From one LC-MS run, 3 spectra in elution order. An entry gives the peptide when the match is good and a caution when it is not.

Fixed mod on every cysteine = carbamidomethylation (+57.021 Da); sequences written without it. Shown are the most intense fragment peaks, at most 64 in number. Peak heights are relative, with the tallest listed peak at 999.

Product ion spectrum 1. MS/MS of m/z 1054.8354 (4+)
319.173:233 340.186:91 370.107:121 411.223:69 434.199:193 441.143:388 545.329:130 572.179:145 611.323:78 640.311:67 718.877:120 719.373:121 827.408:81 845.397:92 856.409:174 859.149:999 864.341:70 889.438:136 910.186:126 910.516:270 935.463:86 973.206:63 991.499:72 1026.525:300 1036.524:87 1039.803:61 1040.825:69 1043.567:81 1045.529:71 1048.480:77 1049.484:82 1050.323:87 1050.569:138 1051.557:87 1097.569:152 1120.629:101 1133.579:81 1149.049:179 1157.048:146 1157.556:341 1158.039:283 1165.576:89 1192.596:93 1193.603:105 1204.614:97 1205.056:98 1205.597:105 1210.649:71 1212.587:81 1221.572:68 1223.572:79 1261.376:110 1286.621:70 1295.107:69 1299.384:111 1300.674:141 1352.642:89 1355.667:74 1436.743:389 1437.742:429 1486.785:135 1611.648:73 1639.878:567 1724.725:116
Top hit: NVFIIGATNRPDIIDPAILRPGRLDQLIYIPLPDDGSR selected as M+2
Estimated probability: 60%
Competing matches: -
Annotated peaks: [(319.173, "y3"), (434.199, "y4"), (856.409, "y8"), (859.149, "y23+++"), (910.186, "b25+++"), (910.516, "b25+++ M+1"), (1043.567, "y28+++"), (1299.384, "b35+++"), (1486.785, "y13"), (1639.878, "b15")]

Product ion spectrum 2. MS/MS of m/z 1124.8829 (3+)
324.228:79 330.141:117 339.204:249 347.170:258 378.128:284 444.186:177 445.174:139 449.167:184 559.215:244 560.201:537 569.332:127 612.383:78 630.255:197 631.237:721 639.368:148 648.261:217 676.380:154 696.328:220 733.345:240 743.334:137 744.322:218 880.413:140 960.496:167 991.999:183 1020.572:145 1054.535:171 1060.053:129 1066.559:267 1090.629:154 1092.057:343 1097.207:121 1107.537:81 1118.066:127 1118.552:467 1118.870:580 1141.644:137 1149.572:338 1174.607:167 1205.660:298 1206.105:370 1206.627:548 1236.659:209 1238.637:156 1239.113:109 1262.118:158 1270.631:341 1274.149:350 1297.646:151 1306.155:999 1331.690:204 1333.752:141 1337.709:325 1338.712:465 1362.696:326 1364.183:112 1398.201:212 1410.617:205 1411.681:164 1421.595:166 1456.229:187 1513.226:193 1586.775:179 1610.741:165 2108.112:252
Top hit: KAFDDAIAELDSLNEDQYKDSTLIM(ox)QLLR selected as M+1
Estimated probability: 90%
Competing matches: -
Mods: oxidation on M25
Explained intensity: 40%
Annotated peaks: [(378.128, "internal FDD"), (449.167, "internal AFDD"), (612.383, "y5-CH4SO"), (676.380, "y5"), (991.999, "y16++"), (1060.053, "y18-CH4SO++"), (1090.629, "y9"), (1092.057, "y18++"), (1118.552, "precursor-H2O+++"), (1149.572, "y19++"), (1205.660, "y10"), (1206.105, "y20++"), (1238.637, "y21-CH4SO++"), (1262.118, "y21-NH3++"), (1270.631, "y21++"), (1274.149, "y22-CH4SO++"), (1297.646, "y22-NH3++"), (1306.155, "y22++"), (1333.752, "y11"), (1362.696, "y23++"), (1398.201, "y24++"), (1513.226, "y26++"), (1586.775, "y27++")]

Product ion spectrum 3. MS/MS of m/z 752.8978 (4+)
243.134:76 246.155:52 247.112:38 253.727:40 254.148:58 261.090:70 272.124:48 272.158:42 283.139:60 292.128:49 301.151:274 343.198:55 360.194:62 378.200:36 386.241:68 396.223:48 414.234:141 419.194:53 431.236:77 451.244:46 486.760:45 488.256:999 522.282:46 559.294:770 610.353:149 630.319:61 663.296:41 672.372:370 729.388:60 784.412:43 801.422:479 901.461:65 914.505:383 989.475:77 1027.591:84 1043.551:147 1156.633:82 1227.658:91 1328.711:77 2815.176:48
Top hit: ISAAAPVYQAAVMEYLTAEILELAGNAAR selected as M+2
Estimated probability: 99%
Competing matches: -
Mods: none
Explained intensity: 87%
Annotated peaks: [(243.134, "internal EI"), (246.155, "y2"), (254.148, "b3-H2O"), (261.090, "internal ME"), (272.158, "b3"), (292.128, "internal YQ"), (301.151, "internal SAAA"), (343.198, "b4"), (360.194, "internal PVY"), (378.200, "internal YLT"), (386.241, "a5"), (396.223, "b5-H2O"), (414.234, "b5"), (431.236, "y4"), (488.256, "y5"), (559.294, "y6"), (610.353, "b7"), (630.319, "internal PVYQAA"), (672.372, "y7"), (801.422, "y8"), (914.505, "y9"), (1027.591, "y10"), (1043.551, "b11"), (1156.633, "y11"), (1227.658, "y12"), (1328.711, "y13")]

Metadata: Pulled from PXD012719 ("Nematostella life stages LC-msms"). Sample source (organism): Nematostella vectensis. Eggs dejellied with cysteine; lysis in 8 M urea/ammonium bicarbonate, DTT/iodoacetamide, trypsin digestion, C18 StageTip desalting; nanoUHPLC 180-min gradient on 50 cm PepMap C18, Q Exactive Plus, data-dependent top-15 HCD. Enzymatic digestion was performed using trypsin. The technique used to fragment the peptides was HCD.